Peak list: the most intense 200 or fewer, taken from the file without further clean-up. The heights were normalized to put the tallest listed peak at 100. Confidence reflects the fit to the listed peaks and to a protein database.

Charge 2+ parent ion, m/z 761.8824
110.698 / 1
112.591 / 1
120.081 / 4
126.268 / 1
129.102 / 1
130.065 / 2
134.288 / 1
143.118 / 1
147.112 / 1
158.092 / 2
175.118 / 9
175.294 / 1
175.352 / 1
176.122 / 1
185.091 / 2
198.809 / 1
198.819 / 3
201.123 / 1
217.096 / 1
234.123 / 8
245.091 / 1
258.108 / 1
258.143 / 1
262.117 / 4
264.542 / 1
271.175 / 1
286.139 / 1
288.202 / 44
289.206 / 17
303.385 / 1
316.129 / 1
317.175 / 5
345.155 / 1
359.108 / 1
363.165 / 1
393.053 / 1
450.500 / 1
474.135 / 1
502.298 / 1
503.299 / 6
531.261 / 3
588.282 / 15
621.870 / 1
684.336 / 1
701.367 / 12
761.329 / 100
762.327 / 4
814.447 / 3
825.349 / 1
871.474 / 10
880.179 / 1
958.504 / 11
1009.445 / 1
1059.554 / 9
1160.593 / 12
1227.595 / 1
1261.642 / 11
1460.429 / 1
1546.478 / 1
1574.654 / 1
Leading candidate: NFTTTSGLLGGGGQGR (99%)
Molecular formula: C63H103N21O23 | Calculated mass: 1521.7536 Da | Error: -2.2 ppm | Share of listed intensity explained: 36% | Bonds covered: 10 of 15 | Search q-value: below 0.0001 | From protein: HECT-type E3 ubiquitin transferase (A0A3Q0KSC8) | Protein positions: 3624-3639
What each peak is:
m/z 175.12: y_1 +R
m/z 531.26: y_6
m/z 588.28: y_7 +G
m/z 701.37: y_8 +L
m/z 814.45: y_9 +L
m/z 871.47: y_10 +G
m/z 958.50: y_11 +S
m/z 1059.55: y_12 +T
m/z 1160.59: y_13 +T
m/z 1261.64: y_14 +T
m/z 262.12: b_2 +NF
m/z 363.17: b_3 +T
m/z 158.09: y_1-NH3
m/z 684.34: y_8-NH3
m/z 245.09: b_2-NH3
m/z 345.16: b_3-H2O
m/z 234.12: a_2
m/z 258.14: SGL internal
m/z 120.08: F immonium
m/z 176.12: y_1 isotope

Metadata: The sample under study is from Schistosoma mansoni. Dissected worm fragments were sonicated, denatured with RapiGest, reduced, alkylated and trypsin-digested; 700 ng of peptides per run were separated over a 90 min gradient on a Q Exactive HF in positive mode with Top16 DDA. Sample details: material: esophageal fragment of adult worm; time: adult, 45 days after mouse infection. Proteolysis: trypsin. Mass spectrometer: Q Exactive HF.